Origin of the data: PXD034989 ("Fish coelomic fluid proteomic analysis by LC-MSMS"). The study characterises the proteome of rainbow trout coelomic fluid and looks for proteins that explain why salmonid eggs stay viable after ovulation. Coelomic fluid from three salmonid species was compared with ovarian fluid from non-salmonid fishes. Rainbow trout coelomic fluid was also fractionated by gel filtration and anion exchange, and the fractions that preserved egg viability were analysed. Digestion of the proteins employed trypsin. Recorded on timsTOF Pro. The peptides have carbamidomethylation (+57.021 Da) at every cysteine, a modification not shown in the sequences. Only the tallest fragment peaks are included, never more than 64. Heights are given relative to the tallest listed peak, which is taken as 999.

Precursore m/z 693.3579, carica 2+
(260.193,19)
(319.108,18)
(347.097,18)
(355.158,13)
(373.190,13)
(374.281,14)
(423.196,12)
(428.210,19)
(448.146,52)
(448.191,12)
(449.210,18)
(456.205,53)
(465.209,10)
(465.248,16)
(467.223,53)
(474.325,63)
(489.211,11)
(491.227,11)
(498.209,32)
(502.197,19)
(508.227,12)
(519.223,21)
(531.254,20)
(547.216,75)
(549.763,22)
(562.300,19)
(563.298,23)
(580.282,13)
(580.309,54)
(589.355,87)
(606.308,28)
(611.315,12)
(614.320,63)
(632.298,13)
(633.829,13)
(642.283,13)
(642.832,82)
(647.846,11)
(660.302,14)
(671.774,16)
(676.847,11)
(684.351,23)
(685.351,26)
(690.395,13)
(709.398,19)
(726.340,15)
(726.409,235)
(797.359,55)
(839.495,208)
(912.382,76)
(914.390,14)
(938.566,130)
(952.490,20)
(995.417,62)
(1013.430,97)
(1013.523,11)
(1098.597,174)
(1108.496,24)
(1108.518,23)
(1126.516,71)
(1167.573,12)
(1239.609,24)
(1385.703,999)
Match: TGECVIHDTLLK
Confidence: 98%
Modifications: only the fixed ones; Monoisotopic mass: 1384.7021 Da; Precursor error: -0.6 ppm; Intensity explained: 81%; Cleavages seen: 11 of 11; Observed mass: 1384.701 Da
Peak labels: 260.193 y2, 373.190 int. CVI, 448.146 b4, 467.223 int. IHDT, 474.325 y4, 498.209 b9-H2O²⁺, 519.223 a5, 547.216 b5, 589.355 y5, 614.320 y10²⁺, 633.829 y11-H2O²⁺, 642.283 b6-H2O, 642.832 y11²⁺, 660.302 b6, 684.351 prec-H2O²⁺, 726.409 y6, 797.359 b7, 839.495 y7, 912.382 b8, 938.566 y8, 995.417 b9-H2O, 1013.430 b9, 1098.597 y9, 1108.518 b10-H2O, 1126.516 b10, 1239.609 b11, 1385.703 prec